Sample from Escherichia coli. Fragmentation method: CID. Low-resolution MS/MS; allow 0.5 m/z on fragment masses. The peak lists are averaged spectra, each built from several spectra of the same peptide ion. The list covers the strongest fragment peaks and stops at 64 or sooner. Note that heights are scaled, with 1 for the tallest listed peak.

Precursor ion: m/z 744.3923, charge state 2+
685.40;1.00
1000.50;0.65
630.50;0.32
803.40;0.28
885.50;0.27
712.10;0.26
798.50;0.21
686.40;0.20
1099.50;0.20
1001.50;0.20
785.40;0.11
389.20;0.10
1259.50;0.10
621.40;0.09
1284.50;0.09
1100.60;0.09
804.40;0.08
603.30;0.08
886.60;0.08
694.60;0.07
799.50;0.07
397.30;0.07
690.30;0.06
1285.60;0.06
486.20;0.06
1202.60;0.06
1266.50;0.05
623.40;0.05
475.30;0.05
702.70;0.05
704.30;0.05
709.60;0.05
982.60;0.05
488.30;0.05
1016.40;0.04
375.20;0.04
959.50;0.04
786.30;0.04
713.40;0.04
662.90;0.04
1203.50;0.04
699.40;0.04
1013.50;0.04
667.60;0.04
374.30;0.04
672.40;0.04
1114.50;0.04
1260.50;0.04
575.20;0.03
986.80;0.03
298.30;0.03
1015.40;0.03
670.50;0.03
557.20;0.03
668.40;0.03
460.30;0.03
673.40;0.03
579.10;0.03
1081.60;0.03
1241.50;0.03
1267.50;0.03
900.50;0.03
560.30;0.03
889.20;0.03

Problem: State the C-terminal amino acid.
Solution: K, that is, lysine.

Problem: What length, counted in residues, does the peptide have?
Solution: Length: 14 residues.

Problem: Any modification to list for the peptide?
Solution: Yes, it has carbamidomethylation on C3.

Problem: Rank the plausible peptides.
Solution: {"VEC[Carbamidomethyl]VDSLPLTAVGK": "firm"}

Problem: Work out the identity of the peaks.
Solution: y7 685.40, y10 1000.50, y12(2+) 630.50, b7 803.40, y9 885.50, y8 798.50, y7+i 686.40, y11 1099.50, y10+i 1001.50, b7-18 785.40, b3 389.20, y12 1259.50, y12-18(2+) 621.40, b12 1284.50, y11+i 1100.60, b7+i 804.40, b5 603.30, y9+i 886.60, y8+i 799.50, b6 690.30, b12+i 1285.60, b12-18 1266.50, y5 475.30, y10-18 982.60, b4 488.30, b7-18+i 786.30, b9 1013.50, y4 374.30, b10 1114.50, y12+i 1260.50, a5 575.20, a4 460.30, y11-18 1081.60, b12-18+i 1267.50, b8 900.50

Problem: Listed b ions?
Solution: b3, b4, b5, b6, b7, b8, b9, b10 and b12.

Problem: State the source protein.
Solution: Enterobactin synthase component E (entE, P10378), residues 507 to 520.

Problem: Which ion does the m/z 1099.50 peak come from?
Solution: Ion: y11. m/z: 1099.50. Corresponds to the last 11 residues (VDSLPLTAVGK), charge 1+.

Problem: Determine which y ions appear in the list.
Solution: y4, y5, y7, y8, y9, y10, y11 and y12.